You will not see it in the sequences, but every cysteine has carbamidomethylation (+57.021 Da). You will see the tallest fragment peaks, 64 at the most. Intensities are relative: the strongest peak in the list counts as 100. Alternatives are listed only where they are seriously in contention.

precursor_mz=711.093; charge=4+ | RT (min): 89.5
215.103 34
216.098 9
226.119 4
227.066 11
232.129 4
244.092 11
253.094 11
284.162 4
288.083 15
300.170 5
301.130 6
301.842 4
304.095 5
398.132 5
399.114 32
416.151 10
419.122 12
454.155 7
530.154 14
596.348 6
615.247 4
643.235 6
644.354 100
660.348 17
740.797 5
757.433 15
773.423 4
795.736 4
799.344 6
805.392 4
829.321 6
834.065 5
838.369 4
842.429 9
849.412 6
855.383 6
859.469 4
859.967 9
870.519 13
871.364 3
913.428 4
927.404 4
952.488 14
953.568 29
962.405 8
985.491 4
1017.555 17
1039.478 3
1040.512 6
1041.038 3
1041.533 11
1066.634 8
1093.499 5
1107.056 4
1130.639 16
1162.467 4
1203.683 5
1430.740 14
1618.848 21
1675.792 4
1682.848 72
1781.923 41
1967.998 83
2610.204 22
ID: DVQDGDMIWVHDYHLM[Oxidation]LLPQMLR, 0.99
PTMs: oxidation on M16
Monoisotopic mass: 2840.3448 Da
Matched intensity: 64%
Backbone bonds with an ion: 11 of 22
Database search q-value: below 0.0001
Protein: Trehalose-6-phosphate synthase (SMACR_06043, A0A8S8ZHB7)
Organism: Sordaria macrospora
Measured neutral mass: 2840.343 Da
Stretches of unproven order: D1-V2, Q3-M7, H11-D12, Y13-H14, P19-R23
What each peak is:
215.103 34 b2
216.098 9 int QD-28
226.119 4 int PQ
227.066 11 ?
232.129 4 ?
244.092 11 int QD
253.094 11 int HD
284.162 4 ?
288.083 15 int DGD
300.170 5 int IW
301.130 6 int YH
301.842 4 ?
304.095 5 int GDM
398.132 5 ?
399.114 32 ?
416.151 10 ?
419.122 12 int DGDM
454.155 7 ?
530.154 14 ?
596.348 6 ?
615.247 4 ?
643.235 6 ?
644.354 100 y5
660.348 17 ?
740.797 5 ?
757.433 15 y6
773.423 4 ?
795.736 4 ?
799.344 6 ?
805.392 4 ?
829.321 6 ?
834.065 5 ?
838.369 4 ?
842.429 9 ?
849.412 6 ?
855.383 6 ?
859.469 4 ?
859.967 9 ?
870.519 13 y7
871.364 3 ?
913.428 4 ?
927.404 4 ?
952.488 14 ?
953.568 29 ?
962.405 8 ?
985.491 4 ?
1017.555 17 y8
1039.478 3 ?
1040.512 6 ?
1041.038 3 y16^2
1041.533 11 ?
1066.634 8 y9-64
1093.499 5 ?
1107.056 4 ?
1130.639 16 y9
1162.467 4 ?
1203.683 5 ?
1430.740 14 y11
1618.848 21 y13-64
1675.792 4 ?
1682.848 72 y13
1781.923 41 y14
1967.998 83 y15
2610.204 22 y21-17

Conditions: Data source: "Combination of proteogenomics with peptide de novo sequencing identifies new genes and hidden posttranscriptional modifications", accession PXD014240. Material from Sordaria macrospora was analysed. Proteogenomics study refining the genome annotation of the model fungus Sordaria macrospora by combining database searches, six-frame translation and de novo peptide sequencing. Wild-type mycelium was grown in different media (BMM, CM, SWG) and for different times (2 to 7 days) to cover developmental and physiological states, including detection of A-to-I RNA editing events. Proteolytic enzyme: trypsin.